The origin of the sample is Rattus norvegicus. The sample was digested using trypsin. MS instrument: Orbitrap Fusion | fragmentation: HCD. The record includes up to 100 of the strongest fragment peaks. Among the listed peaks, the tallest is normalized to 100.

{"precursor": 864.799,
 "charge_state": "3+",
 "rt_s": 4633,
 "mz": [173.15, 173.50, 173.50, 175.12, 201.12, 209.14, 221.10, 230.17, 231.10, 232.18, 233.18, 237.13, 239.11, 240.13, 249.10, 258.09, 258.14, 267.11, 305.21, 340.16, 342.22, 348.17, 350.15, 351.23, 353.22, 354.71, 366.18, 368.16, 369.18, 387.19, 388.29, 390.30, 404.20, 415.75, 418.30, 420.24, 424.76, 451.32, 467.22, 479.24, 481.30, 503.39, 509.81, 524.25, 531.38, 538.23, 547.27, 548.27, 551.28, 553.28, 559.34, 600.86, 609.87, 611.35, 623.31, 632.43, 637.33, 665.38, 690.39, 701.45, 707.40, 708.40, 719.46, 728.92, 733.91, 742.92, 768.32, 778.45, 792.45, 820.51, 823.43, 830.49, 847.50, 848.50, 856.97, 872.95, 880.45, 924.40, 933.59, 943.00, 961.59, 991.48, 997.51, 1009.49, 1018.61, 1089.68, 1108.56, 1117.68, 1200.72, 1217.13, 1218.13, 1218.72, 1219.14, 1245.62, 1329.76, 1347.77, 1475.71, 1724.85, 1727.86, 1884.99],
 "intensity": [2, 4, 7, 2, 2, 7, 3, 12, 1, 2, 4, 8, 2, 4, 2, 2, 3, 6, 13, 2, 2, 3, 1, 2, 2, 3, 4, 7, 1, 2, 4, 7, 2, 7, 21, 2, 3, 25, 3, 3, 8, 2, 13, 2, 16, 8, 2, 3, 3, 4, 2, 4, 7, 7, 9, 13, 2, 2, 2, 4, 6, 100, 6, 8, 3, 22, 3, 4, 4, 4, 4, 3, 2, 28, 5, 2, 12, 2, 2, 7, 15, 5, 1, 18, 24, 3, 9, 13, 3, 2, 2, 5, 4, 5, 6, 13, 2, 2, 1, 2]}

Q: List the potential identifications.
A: (tmtpro)-LLTSELGVTEHVEGDPC(cam)K(tmtpro)
P(correct): 99%

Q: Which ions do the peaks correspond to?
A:
708.40: y3
848.50: b5
451.32: y1
1018.61: b7
742.92: b11++
418.30: b1
1009.49: y6
531.38: b2
961.59: b6
1117.68: b8
632.43: b3
1347.77: b10
305.21: whole tag
880.45: y5
1108.56: y7
623.31: y8++
237.13: int HV
390.30: a1
368.16: int TEH
611.35: y2
209.14: int HV-CO
943.00: b15++
719.46: b4
267.11: int EH
1329.76: b10-H2O
1218.72: b9
1245.62: y8
856.97: b13++
991.48: y6-H2O
792.45: b12++
823.43: y4
701.45: b4-H2O
240.13: int GVT-H2O
366.18: int EHV
820.51: a5
467.22: int VTEH
830.49: b5-H2O
1200.72: b9-H2O
1089.68: a8
354.71: y3++
258.14: int GVT
348.17: int EHV-H2O
733.91: b11-H2O++
249.10: int EH-H2O
933.59: a6
690.39: y3-H2O
872.95: y13++
239.11: int EH-CO
1475.71: y10
1884.99: b15
387.19: int SELG
258.09: int PC(cam)
503.39: a2
201.12: int VT
350.15: int TEH-H2O
231.10: int TE
1727.86: y13-NH3

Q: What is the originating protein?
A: Kalirin (Kalrn, P97924), residues 1499 to 1516.